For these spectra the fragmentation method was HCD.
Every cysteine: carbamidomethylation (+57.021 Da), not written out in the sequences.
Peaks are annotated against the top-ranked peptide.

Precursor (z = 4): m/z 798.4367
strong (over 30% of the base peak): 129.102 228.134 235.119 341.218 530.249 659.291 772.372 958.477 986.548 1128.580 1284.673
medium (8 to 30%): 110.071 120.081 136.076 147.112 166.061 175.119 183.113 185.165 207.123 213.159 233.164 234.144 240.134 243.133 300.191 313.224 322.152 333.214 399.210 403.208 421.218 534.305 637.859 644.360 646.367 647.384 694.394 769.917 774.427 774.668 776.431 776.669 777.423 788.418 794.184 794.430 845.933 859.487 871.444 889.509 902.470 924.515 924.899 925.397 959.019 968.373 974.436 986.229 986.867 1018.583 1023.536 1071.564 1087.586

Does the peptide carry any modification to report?
No, none to report.

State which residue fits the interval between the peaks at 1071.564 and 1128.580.
The residue matching the gap of 57.016 is glycine (G), residue mass 57.021.

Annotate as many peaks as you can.
175.119 y1+, 399.210 y3+, 530.249 y4+, 659.291 y5+, 772.372 y6+, 871.444 y7+, 958.477 y8+, 1071.564 y9+, 1128.580 y10+, 1284.673 y12+, 788.418 y14++, 845.933 y15++, 902.470 y16++, 959.019 y17++, 1023.536 y18++, 1087.586 y19++, 235.119 b2+, 322.152 b3+, 421.218 b4+, 534.305 b5+, 647.384 b6+, 776.431 b7+, 889.509 b8+, 637.859 b11++, 694.394 b12++, 403.208 b4-H2O+, 207.123 a2+, 794.184 prec-NH3++++, 185.165 internal VL-CO, 213.159 internal VL, 243.133 internal LE, 300.191 internal SVL, 110.071 imm. H, 136.076 imm. Y, 794.430 prec-NH3++++ isotope

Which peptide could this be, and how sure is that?
PHSVLLEIQKELLDYKGVGISVLEMSHR - 99%

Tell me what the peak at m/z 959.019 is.
m/z: 959.019 | Ion: y17++ | Description: the last 17 residues (LLDYKGVGISVLEMSHR), charge 2+

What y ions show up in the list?
y1, y3, y4, y5, y6, y7, y8, y9, y10, y12, y14, y15, y16, y17, y18 and y19.